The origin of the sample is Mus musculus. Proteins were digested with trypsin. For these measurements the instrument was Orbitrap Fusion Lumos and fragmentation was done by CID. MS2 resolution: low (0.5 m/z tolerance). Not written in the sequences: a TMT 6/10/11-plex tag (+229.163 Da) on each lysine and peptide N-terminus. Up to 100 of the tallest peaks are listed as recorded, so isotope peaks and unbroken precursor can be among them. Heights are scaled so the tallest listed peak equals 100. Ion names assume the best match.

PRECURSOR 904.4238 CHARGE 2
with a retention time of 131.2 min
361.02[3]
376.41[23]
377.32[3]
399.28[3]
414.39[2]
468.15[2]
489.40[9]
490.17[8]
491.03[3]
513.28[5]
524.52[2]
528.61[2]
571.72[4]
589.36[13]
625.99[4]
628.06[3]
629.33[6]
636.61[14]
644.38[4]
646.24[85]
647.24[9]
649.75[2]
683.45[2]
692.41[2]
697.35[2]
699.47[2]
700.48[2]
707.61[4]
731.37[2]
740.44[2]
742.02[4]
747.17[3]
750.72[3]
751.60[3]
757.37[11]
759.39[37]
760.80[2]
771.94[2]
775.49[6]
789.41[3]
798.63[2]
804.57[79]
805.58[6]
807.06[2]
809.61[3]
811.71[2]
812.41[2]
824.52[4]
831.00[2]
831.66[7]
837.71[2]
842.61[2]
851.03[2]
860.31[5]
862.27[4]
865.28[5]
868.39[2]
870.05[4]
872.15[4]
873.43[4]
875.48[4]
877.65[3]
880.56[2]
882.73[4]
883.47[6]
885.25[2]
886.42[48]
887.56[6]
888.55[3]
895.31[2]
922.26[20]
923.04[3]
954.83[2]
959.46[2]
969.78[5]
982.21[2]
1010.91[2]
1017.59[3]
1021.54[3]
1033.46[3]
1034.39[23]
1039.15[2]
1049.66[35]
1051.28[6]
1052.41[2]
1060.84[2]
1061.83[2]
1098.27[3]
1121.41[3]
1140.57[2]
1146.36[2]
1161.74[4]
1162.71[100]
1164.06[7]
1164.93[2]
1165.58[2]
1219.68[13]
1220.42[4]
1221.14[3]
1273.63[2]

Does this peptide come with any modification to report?
No, none.

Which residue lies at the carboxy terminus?
Aspartate, i.e. D.

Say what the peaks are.
y5 at 589.36 | y6 at 646.24 | y7 at 759.39 | y8 at 922.26 | b2 at 414.39 | b4 at 644.38 | b5 at 757.37 | b6 at 886.42 | b7 at 1049.66 | b8 at 1162.71 | b9 at 1219.68 | y9-18 at 1033.46 | y9-17 at 1034.39 | y6 M+1 at 647.24 | b6 M+1 at 887.56

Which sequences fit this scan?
{"PSTELEYLGPDEND": 0.99}

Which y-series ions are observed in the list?
y5, y6, y7 and y8.